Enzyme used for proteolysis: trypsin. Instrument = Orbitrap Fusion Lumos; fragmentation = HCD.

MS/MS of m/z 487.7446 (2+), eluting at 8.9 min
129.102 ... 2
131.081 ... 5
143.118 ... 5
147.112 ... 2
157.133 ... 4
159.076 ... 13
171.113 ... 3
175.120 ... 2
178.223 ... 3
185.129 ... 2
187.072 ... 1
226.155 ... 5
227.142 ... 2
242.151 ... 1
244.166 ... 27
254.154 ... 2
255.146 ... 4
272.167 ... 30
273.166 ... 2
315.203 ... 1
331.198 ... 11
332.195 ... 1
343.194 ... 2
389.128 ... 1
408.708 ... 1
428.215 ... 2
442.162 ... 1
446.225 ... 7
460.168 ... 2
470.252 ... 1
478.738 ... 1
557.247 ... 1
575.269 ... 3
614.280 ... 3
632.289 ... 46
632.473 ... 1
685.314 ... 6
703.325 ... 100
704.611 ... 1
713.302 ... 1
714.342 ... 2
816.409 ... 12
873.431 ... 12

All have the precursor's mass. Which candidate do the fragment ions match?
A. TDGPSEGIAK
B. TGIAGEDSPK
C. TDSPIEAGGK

B
Per candidate, the matched b and y ions number 2 for A, 12 for B and 4 for C.

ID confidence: 0.99
Annotation:
| m/z | ion |
|---|---|
| 703.325 | y7 |
| 632.289 | y6 |
| 244.166 | y2 |
| 159.076 | b2 |
| 873.431 | y9 |
| 816.409 | y8 |
| 331.198 | y3 |
| 446.225 | y4 |
| 685.314 | y7-H2O |
| 131.081 | a2 |
| 226.155 | y2-H2O |
| 143.118 | GI-CO internal |
| 157.133 | IA-CO internal |
| 575.269 | y5 |
| 614.280 | y6-H2O |
| 171.113 | GI internal |
| 185.129 | IA internal |
| 129.102 | y1-H2O |
| 147.112 | y1 |
| 227.142 | y2-NH3 |
| 343.194 | b4 |
| 428.215 | y4-H2O |
| 408.708 | y8(2+) |
| 315.203 | a4 |
| 389.128 | GEDS internal |
| 242.151 | GIA internal |
| 478.738 | precursor-H2O(2+) |
| 187.072 | GE internal |